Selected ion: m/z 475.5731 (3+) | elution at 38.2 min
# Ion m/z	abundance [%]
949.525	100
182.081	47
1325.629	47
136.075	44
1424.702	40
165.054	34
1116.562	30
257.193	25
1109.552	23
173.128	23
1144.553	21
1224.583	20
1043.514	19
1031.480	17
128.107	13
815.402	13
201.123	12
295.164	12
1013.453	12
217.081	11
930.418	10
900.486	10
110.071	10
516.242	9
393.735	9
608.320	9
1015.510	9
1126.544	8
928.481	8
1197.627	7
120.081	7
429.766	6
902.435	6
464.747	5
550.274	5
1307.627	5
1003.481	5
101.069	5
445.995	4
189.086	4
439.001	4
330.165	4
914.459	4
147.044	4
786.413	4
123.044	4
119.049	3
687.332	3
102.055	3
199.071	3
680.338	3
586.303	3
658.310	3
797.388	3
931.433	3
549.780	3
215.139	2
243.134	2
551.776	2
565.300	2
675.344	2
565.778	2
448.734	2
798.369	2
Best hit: VTDDRAKQSELY, confident, 99%
Chemical formula: C60H97N17O23
Theoretical neutral mass: 1423.6943 Da
Precursor mass error: +2.2 ppm
Bond coverage: 8 of 11
Neutral mass: 1423.697 Da
Order not shown by the fragments: D4-A6, S9-E10
Peak identities:
* 101.07 = immonium Q
* 102.06 = immonium E
* 136.08 = immonium Y
* 173.13 = a2
* 182.08 = y1
* 201.12 = b2
* 295.16 = y2
* 330.17 = internal SEL
* 448.73 = b8-H2O++
* 565.78 = b10++
* 658.31 = b6
* 786.41 = b7
* 914.46 = b8
* 1109.55 = y9
* 1224.58 = y10
* 1307.63 = y11-H2O
* 1325.63 = y11
* 1424.70 = precursor

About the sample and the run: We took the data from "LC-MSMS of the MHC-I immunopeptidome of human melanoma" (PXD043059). Sample source (organism): Homo sapiens. The study maps the MHC class I immunopeptidome of human melanoma to identify tumor antigens for immunotherapy. HLA class I-bound peptides were immunopurified and sequenced by LC-MS/MS, and the peptides were identified against sample-specific databases built from RNA-sequencing. The deposited runs come from several melanoma samples (cell lines or tumor tissues), each injected once or twice, with no treatment groups. Experimental condition: extract: MHC class I immunoprecipitated peptides. No protease step here; the peptides were measured undigested. Which instrument? orbitrap.